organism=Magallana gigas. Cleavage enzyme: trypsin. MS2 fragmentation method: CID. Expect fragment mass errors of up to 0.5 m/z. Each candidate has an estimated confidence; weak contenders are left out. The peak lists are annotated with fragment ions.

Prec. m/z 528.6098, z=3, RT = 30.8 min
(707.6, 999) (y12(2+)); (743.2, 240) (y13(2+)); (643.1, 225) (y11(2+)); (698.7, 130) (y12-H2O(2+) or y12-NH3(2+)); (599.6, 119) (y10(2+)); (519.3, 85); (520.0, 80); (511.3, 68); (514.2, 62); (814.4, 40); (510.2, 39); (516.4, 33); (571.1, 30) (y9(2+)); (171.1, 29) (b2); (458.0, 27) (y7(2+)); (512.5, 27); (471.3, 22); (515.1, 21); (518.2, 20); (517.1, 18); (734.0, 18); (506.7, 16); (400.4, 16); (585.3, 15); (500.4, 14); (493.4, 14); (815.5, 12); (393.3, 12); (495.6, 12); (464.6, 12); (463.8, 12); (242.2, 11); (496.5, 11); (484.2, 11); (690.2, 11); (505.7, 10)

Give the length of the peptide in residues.
The peptide has 14 residues.

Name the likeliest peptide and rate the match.
1. VAESGILENNPERR, 99%